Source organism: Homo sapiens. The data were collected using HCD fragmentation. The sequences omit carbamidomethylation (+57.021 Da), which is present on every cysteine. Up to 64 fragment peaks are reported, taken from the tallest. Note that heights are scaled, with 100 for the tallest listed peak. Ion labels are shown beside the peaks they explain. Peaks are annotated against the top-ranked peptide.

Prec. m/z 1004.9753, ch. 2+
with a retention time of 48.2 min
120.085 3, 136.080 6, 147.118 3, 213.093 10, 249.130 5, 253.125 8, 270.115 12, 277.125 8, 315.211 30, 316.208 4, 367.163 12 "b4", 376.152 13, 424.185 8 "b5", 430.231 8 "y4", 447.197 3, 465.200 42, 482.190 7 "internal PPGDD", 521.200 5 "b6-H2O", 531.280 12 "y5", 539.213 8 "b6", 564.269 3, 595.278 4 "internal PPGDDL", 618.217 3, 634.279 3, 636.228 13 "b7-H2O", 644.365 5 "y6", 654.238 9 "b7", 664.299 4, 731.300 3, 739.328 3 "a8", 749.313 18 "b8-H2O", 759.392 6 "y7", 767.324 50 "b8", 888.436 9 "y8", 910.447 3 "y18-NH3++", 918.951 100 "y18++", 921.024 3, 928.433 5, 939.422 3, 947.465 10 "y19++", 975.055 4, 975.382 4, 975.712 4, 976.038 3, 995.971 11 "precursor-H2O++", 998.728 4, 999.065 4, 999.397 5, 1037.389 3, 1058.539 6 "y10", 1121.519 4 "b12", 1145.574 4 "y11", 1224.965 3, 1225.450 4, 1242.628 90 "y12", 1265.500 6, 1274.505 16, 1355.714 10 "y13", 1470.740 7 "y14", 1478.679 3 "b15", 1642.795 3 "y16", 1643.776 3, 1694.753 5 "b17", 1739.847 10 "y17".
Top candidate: DGPPGDDLPSGIEDITDPAK
Confidence: 0.99
Mods: none; Calculated mass: 2007.9273 Da; Error: +4.4 ppm; Cleavages seen: 16 of 19; From protein: Pre-mRNA-processing factor 39 (PRPF39, Q86UA1); Observed mass: 2007.936 Da; Order not fixed by the main ion series: G11-I12, P18-K20